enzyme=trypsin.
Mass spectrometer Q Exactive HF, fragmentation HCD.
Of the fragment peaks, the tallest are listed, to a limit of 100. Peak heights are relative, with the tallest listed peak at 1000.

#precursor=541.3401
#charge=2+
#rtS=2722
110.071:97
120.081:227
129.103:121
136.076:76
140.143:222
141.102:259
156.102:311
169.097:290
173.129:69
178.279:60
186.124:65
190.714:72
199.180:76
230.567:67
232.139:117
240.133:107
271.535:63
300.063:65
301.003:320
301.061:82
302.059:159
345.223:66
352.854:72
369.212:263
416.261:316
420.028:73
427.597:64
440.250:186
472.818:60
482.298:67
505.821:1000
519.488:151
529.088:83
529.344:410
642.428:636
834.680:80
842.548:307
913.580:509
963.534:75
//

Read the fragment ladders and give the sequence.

A neutral mass of 1080.666 Da follows from the precursor at m/z 541.3401 with charge 2+.

For the y series, read from the C-terminus and start from water plus a proton (19.018):
y2 232.139: +213.121 = a gap (could be G + R, or N + V, in either order)
y3 345.223: +113.084 = L/I
y4 416.261: +71.038 = A
y5 529.344: +113.083 = L/I
y6 642.428: +113.084 = L/I
y 842.548: +200.120 = a gap (could be L/I + S, or T + V, in either order)
y 913.580: +71.032 = A
From the last y ion to the intact peptide (MH+): 168.09 = a gap (could be A + P, in either order)

b series read N-terminus first; origin at a proton (1.007):
b2 169.097: +168.090 = a gap (could be A + P, in either order)
b3 240.133: +71.036 = A
b 440.250: +200.117 = a gap (could be L/I + S, or T + V, in either order)

Together the steps give [168.090]A[200.117]LLAL[213.121], with each open stretch written as its mass. L = Leu or Ile.

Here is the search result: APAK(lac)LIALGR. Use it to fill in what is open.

- AP: calculated 168.090, observed 168.090
- K(lac): calculated 200.116, observed 200.117
- GR: calculated 213.123, observed 213.121
Peptide mass: 1080.666 Da (calculated).

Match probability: 0.90
Interpreted peaks: 232.14 (y2), 345.22 (y3), 416.26 (y4), 529.34 (y5), 642.43 (y6), 842.55 (y7), 913.58 (y8), 505.82 (y9++), 169.10 (b2), 240.13 (b3), 440.25 (b4), 141.10 (a2), 369.21 (PAK(lac) internal), 482.30 (PAK(lac)L internal)